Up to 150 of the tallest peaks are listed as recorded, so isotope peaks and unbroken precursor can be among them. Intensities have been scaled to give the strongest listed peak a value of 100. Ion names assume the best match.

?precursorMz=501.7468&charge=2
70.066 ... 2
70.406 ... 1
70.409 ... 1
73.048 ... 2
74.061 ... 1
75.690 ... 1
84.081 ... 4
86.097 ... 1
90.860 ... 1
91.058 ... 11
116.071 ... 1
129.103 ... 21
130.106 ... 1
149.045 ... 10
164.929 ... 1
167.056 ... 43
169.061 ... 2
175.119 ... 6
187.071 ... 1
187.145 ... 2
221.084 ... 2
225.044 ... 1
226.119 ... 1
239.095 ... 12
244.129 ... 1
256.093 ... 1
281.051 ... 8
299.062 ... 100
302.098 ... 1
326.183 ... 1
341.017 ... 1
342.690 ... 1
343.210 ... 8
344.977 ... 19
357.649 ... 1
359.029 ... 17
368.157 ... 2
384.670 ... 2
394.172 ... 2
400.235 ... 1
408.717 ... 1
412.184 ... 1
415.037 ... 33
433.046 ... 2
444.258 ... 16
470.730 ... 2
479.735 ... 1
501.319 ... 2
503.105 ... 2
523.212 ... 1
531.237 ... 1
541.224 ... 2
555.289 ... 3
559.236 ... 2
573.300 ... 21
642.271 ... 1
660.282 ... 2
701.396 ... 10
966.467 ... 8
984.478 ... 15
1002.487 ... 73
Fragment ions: imm P 70.066, imm T 74.061, imm K-NH3 84.081, b2-H2O 169.061, y1 175.119, b2 187.071, b3 302.098, y3-NH3 326.183, y6-NH3++ 342.690, y3 343.210, y7++ 408.717, b4-H2O 412.184, y4 444.258, b5-H2O 541.224, y5-H2O 555.289, b5 559.236, y5 573.300, b6-H2O 642.271, b6 660.282, y6 701.396, p 1002.487
Interpretation: [+27.9949]-TGDKETPAR
ID confidence: highly likely, 85%
Could also be: none found
Modified residues: formylation on the N-terminus; Elemental formula: C40H67N13O17; Theoretical neutral mass: 1001.4778 Da; Mass error: +1.3 ppm; Matched intensity: 32%; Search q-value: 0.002; Stretches of unproven order: T1-G2, P7-A8

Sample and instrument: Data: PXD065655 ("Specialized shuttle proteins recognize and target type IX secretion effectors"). Material from Flavobacterium johnsoniae was analysed. Sample conditions: strain: CJ1827 (streptomycin-resistant derivative of ATCC 17061); material: cell lysate; medium: Casitone Yeast Extract (CYE); extract: anti-GFP co-immunoprecipitation after DSSO cross-linking. Digestion: trypsin. Note that the instrument was Q Exactive Plus. Peaks come from MaxQuant's processed lists, in which most multiply charged fragments are given as 1+.